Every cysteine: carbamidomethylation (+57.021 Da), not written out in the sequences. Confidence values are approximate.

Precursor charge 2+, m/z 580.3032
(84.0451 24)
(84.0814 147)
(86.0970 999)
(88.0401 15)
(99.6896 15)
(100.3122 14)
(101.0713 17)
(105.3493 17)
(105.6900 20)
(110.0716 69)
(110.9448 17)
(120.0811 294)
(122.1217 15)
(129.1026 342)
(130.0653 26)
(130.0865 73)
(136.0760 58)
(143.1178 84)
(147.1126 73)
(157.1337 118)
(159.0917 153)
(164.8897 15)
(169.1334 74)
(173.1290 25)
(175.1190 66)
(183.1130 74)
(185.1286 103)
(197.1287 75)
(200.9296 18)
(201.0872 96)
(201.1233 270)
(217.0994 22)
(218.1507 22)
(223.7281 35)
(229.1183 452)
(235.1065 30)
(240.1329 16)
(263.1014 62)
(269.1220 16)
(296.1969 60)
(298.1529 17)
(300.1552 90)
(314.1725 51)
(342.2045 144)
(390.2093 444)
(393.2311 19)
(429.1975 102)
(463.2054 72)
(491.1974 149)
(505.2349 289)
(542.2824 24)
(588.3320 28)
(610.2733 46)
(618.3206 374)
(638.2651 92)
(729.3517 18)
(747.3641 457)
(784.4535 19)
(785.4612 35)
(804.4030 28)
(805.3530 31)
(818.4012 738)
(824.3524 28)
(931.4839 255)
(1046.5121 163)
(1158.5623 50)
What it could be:
#1 IDIAEIDGTGR | 99%
Molecular formula: C48H82N14O19 | Calculated monoisotopic mass: 1158.5881 Da | Share of listed intensity explained: 67% | Backbone bonds with an ion: 8 of 10 | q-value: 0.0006 | Observed mass: 1158.592 Da | Order not shown by the fragments: G8-G10
Explained peaks: 86.0970 = Imm-L/I, 818.4012 = y8, 747.3641 = y7, 229.1183 = b2, 390.2093 = y4, 618.3206 = y6, 505.2349 = y5, 201.1233 = a2, 931.4839 = y9, 1046.5121 = y10, 342.2045 = b3, 157.1337 = internal-IA-CO, 185.1286 = internal-IA, 429.1975 = internal-DIAE, 201.0872 = internal-AE, 300.1552 = internal-DIA, 175.1190 = y1, 314.1725 = internal-IAE, 542.2824 = b5, 84.0451 = Imm-E-H2O, 729.3517 = y7-H2O, 88.0401 = Imm-D

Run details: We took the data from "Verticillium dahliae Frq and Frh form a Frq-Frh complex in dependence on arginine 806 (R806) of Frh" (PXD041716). Organism of origin: Verticillium dahliae JR2. The peptides result from digestion with trypsin. Measured on Q Exactive HF. Processing: isotope clusters collapsed and converted to charge 1; other peaks left as measured.